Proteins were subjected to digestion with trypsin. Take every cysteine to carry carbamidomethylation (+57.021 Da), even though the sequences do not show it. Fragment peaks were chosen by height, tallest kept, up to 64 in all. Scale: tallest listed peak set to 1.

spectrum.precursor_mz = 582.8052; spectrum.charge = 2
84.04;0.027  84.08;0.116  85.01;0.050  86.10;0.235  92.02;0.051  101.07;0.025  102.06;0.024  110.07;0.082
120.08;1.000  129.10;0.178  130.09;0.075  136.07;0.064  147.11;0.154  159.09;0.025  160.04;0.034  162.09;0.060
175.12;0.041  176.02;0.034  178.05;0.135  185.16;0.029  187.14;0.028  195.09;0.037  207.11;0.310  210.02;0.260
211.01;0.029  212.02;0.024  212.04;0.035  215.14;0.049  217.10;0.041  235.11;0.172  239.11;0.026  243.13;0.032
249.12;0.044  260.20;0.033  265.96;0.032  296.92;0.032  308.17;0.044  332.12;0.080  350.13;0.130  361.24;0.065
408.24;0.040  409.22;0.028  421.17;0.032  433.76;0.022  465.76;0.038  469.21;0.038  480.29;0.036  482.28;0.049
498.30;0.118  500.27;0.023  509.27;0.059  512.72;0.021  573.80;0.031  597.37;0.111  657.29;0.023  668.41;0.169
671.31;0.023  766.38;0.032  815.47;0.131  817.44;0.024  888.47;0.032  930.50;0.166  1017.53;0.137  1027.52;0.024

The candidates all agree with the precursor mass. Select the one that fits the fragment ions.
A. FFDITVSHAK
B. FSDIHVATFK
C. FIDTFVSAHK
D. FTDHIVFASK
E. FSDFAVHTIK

E, i.e. FSDFAVHTIK.

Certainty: 99%
Fragment ions: 84.08: imm. K-NH3; 86.10: imm. L/I; 110.07: imm. H; 120.08: imm. F; 129.10: y1-H2O; 130.09: y1-NH3; 147.11: y1; 187.14: int TI-CO; 207.11: a2; 215.14: int TI; 217.10: b2-H2O; 235.11: b2; 239.11: int HT; 260.20: y2; 308.17: int AVH; 332.12: b3-H2O; 350.13: b3; 361.24: y3; 408.24: y7++; 409.22: int AVHT; 421.17: int SDFA; 465.76: y8++; 480.29: y4-H2O; 498.30: y4; 500.27: y9-H2O++; 509.27: y9++; 573.80: precursor-H2O++; 597.37: y5; 668.41: y6; 815.47: y7; 930.50: y8; 1017.53: y9